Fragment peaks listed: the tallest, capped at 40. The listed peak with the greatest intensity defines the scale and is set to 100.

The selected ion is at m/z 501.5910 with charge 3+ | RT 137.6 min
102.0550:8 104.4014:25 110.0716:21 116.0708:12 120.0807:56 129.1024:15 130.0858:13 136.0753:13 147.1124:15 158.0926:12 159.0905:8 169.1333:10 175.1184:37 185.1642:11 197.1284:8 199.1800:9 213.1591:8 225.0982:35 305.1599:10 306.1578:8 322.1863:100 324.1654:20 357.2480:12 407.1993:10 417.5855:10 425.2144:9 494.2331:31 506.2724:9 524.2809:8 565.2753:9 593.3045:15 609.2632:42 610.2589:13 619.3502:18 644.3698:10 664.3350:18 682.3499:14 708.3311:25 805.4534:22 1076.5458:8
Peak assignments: 110.0716 is immonium H, 120.0807 is immonium F, 158.0926 is y1-NH3, 175.1184 is y1, 185.1642 is internal IV-CO, 213.1591 is internal IV, 225.0982 is b2, 305.1599 is y2-NH3, 306.1578 is b6²⁺, 322.1863 is y2, 324.1654 is b3, 407.1993 is b4-H2O, 425.2144 is b4, 494.2331 is y4, 506.2724 is b5-H2O, 524.2809 is b5, 593.3045 is b6-H2O, 609.2632 is y5, 664.3350 is b7-H2O, 682.3499 is b7, 708.3311 is y6
Best match: SHVTVSAIVDGDFR (firm)
Modifications: none
Theoretical neutral mass: 1501.7525 Da
Precursor error: -0.9 ppm
Bonds covered: 11 of 13
From protein: GTP cyclohydrolase FolE2 (folE2, Q7WL36)
Residues: 172-185
Neutral mass: 1501.751 Da
Residues whose order the peaks leave open: S1-H2, G11-D12

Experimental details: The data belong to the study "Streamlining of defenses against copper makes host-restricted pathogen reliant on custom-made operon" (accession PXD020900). Organism of origin: Bordetella bronchiseptica. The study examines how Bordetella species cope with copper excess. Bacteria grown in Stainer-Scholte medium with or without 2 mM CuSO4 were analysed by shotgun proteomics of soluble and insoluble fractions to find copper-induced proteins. Sample conditions: material: cells; medium: Stainer-Scholte medium. The enzyme used for digestion was trypsin. These spectra were measured on Q Exactive.